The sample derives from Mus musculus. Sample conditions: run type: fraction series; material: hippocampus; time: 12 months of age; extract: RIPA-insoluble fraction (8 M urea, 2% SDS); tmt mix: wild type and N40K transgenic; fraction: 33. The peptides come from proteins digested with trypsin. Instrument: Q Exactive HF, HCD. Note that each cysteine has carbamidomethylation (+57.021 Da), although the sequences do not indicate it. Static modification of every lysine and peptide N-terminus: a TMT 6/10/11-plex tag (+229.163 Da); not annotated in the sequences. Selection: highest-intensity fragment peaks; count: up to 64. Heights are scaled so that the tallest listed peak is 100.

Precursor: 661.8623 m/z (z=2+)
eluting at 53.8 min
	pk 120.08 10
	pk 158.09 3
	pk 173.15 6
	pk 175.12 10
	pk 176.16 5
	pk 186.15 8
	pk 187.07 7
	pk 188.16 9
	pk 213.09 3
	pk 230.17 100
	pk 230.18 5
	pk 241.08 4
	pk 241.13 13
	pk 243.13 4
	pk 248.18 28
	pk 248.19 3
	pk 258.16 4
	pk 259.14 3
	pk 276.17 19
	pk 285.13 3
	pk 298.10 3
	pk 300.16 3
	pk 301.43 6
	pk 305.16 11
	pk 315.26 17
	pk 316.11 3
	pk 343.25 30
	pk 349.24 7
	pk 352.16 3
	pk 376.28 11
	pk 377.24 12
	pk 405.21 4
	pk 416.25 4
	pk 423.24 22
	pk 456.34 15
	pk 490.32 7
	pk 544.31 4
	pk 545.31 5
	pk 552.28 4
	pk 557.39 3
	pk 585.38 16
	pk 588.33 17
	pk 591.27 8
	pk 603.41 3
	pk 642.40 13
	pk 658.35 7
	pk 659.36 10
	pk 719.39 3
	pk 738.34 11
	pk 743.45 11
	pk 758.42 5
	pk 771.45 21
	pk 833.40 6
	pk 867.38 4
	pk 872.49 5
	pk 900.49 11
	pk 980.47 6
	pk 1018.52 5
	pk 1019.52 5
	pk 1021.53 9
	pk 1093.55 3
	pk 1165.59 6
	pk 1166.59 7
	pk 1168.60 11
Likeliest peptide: LLEGEETRF
How sure: near certain, 99%
Modifications: only the fixed ones | Elemental formula: C56[13C]4H96N13[15N]O19 | Theoretical neutral mass: 1321.7081 Da | Error: +1.5 ppm | Backbone bonds with an ion: 6 of 8 | Neutral mass: 1321.710 Da | Termini: one end was not made by the enzyme
Assignments: 423.24 y3; 552.28 y4; 738.34 y6; 867.38 y7; 980.47 y8; 343.25 b1; 456.34 b2; 585.38 b3; 642.40 b4; 771.45 b5; 900.49 b6; 305.16 y2-NH3; 315.26 a1; 557.39 a3; 743.45 a5; 872.49 a6; 298.10 int(EGE-H2O); 300.16 int(LEG); 316.11 int(EGE); 120.08 immonium F; 230.17 cleaved tag